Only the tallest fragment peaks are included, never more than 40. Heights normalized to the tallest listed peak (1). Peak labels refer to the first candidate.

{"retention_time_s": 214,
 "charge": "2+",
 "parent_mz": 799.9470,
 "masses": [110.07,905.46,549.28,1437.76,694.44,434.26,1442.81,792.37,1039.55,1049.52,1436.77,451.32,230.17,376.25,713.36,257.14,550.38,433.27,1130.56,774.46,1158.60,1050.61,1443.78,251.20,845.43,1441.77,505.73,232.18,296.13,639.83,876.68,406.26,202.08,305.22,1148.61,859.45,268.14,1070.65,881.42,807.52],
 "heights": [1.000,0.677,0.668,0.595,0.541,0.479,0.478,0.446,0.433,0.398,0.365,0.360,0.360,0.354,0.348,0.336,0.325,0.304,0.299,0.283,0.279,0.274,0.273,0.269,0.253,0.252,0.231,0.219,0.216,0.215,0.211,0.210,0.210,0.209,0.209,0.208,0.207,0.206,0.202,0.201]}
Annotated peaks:
| m/z | ion |
|---|---|
| 451.32 | y1 +K(tmtpro) |
| 550.38 | y2 +V |
| 694.44 | y4 +GS |
| 807.52 | y5 +L |
| 1050.61 | y7 +EN |
| 434.26 | b1 +(tmtpro)-E |
| 549.28 | b2 +D |
| 792.37 | b4 +EN |
| 905.46 | b5 +L |
| 1049.52 | b7 +GS |
| 1148.61 | y8-NH3 |
| 1130.56 | b8-H2O |
| 406.26 | a1 |
Putative peptide: (tmtpro)-EDENLGSVK(tmtpro) (0.99)
Modified residues: a TMTpro tag on the N-terminus and a TMTpro tag on K9; Molecular formula: C56[13C]14H117N13[15N]4O24; Theoretical neutral mass: 1597.8808 Da; Error: -0.9 ppm; Share of listed intensity explained: 37%; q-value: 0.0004; Order not fixed by the main ion series: E3-N4, G6-S7

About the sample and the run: Sample origin: Homo sapiens. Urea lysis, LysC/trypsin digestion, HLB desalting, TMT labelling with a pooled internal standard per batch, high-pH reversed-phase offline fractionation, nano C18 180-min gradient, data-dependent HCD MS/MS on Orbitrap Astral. Recorded for this sample: run type: fraction series; material: spinal cord tissue; extract: high-pH reversed-phase peptide fraction; fraction: 49. Proteins were subjected to digestion with trypsin. Peptides were fragmented with HCD and the spectra were recorded on Orbitrap Astral.